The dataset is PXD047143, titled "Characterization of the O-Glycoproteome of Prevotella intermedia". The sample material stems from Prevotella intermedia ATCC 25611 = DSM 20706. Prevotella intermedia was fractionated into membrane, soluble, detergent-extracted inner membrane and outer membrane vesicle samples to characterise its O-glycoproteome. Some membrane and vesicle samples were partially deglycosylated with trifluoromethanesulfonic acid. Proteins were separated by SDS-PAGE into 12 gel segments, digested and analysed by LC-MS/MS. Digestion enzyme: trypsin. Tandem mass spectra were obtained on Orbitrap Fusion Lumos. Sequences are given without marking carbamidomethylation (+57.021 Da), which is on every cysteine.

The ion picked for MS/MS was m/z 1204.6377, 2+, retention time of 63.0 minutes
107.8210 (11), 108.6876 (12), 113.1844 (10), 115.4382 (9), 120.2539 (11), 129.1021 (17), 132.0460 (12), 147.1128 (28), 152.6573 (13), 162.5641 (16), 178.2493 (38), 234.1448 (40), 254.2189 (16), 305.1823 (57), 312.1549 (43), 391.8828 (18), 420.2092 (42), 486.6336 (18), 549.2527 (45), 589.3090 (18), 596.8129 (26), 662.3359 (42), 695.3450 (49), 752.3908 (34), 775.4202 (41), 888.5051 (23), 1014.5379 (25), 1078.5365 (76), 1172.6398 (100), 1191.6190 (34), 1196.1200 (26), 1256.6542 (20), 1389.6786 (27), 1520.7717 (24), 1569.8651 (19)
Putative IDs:
* [Acetyl]-RLYNM[Oxidation]TAGIIESLLLIEDASK: long shot, 35%
* [Acetyl]-RLYNM[Oxidation]TAGIIESLLLLEDASK: long shot, 35%
Observed mass: 2407.261 Da
Annotation (first sequence): {"y1-18": 129.1021, "y1": 147.1128, "y2": 234.1448, "y3": 305.1823, "y4": 420.2092, "y5": 549.2527, "b4": 589.3090, "y6": 662.3359, "b12-18(2+)": 695.3450, "y7": 775.4202, "y8": 888.5051, "b9-64": 1014.5379, "b9": 1078.5365, "parent-64(2+)": 1172.6398, "b10": 1191.6190, "parent-17(2+)": 1196.1200, "b12-18": 1389.6786, "b13": 1520.7717, "b14-64": 1569.8651}